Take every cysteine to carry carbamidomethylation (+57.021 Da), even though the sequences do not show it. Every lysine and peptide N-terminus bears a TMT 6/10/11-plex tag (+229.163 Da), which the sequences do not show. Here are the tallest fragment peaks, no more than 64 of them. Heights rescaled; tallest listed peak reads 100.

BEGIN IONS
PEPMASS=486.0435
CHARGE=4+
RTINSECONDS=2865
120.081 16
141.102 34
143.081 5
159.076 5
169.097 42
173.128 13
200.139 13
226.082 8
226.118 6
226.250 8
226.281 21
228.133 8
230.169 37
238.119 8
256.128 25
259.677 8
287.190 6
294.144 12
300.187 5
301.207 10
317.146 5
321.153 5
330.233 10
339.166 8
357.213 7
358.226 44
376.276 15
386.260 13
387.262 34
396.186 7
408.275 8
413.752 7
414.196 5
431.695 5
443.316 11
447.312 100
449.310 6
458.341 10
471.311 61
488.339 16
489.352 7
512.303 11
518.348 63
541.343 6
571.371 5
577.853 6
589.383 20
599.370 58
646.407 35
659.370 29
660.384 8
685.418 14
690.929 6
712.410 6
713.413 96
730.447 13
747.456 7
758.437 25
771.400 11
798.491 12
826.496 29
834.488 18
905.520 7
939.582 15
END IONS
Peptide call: GALQNIIPASTGAAKA, firm
Molecular formula: C80[13C]8H151N21[15N]2O25
Calculated monoisotopic mass: 1940.1461 Da
Precursor mass error: -0.6 ppm
Backbone bonds with an ion: 14 of 15
Precursor neutral mass: 1940.145 Da
Termini: one end was not made by the enzyme
Ions assigned:
141.102 → internal PA-CO
143.081 → internal AA
159.076 → internal AS
169.097 → internal PA
200.139 → internal NI-CO
228.133 → internal NI
230.169 → intact tag
238.119 → internal PAS-H2O
256.128 → internal PAS
259.677 → y3++
287.190 → b1
317.146 → internal ASTG
330.233 → a2
358.226 → b2
414.196 → internal PASTG
443.316 → a3
447.312 → y2
471.311 → b3
518.348 → y3
571.371 → y4-H2O
589.383 → y4
599.370 → b4
646.407 → y5
685.418 → a5
713.413 → b5
747.456 → y6
826.496 → b6
834.488 → y7
905.520 → y8
939.582 → b7

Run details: The origin of the sample is Homo sapiens. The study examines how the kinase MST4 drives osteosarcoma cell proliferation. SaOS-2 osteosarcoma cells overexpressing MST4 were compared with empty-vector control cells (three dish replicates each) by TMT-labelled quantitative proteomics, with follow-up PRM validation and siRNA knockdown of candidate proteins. Sample conditions: strain: SaOS-2; material: osteosarcoma cells; tmt mix: MST4 overexpression and empty vector control, three replicates each. Proteins were cut into peptides with trypsin. MS/MS on Orbitrap Fusion, fragmentation by HCD.